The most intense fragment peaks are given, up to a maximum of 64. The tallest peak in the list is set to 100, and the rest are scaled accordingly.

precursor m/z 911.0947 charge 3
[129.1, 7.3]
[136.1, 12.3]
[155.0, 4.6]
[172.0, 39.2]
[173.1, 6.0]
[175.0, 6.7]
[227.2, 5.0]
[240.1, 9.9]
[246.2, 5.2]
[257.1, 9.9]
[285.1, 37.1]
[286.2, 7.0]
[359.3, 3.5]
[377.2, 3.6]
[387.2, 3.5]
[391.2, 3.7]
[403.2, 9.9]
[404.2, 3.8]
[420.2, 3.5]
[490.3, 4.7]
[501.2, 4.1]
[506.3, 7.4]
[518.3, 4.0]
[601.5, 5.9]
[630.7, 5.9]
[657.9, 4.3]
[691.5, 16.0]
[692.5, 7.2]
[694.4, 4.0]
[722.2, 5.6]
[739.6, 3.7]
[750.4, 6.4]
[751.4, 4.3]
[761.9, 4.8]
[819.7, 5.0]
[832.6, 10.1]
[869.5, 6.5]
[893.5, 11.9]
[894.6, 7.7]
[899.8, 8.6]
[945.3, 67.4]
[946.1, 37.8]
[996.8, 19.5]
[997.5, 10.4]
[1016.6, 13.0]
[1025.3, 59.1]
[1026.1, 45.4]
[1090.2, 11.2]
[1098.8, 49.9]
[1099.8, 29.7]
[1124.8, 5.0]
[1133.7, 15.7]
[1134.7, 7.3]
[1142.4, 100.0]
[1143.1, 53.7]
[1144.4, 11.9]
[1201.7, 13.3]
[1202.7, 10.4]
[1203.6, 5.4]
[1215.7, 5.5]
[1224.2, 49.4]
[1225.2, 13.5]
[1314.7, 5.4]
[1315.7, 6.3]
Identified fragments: 175.0 (y1) | 246.2 (y2) | 359.3 (y3) | 506.3 (y4) | 691.5 (y6) | 893.5 (y8) | 1201.7 (y11) | 601.5 (y11++) | 1314.7 (y12) | 657.9 (y12++) | 832.6 (y15++) | 945.3 (y17++) | 996.8 (y18++) | 1025.3 (y19++) | 1098.8 (y20++) | 1142.4 (y21++) | 1224.2 (y22++) | 172.0 (b2) | 285.1 (b3) | 1016.6 (y19-H2O++) | 1090.2 (y20-H2O++) | 1133.7 (y21-H2O++) | 155.0 (b2-NH3) | 518.3 (b5-NH3) | 257.1 (a3) | 420.2 (a4) | 136.1 (Imm-Y) | 692.5 (y6 13C) | 894.6 (y8 13C) | 1202.7 (y11 13C)
Rank 1: GNLYSFGCPEYGQ[+0.9840]LGHNSDGKFIAR (moderate); or GNLYSFGCPEYGQLGHNSDGKFIAR at M+1 (very weak)
Deamidation and a 13C precursor both add about 1 Da.
Source protein: Protein RCC2 (Rcc2, Q8BK67)
Location: 271-295
Protein's organism: Mus musculus
Measured neutral mass: 2730.262 Da

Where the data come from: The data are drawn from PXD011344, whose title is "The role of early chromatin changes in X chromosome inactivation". Origin (species): Mus musculus. The study examines the order of chromatin and transcription changes during X chromosome loss of activity, induced by doxycycline-driven Xist expression in female mouse embryonic stem cells. To find HDAC3 interaction partners, anti-FLAG immunoprecipitations from endogenously 3xFLAG-tagged HDAC3 cells were compared with untagged parental cells by label-free mass spectrometry, in five replicates each. Experimental condition: strain: TX1072 female embryonic stem cell line or derived clone; material: embryonic stem cell nuclear extract; extract: anti-FLAG immunoprecipitation, on-bead digest. Protease used: trypsin. Note that the data were acquired on Orbitrap Fusion with HCD fragmentation. The fragment scans are low resolution (about ±0.5 m/z).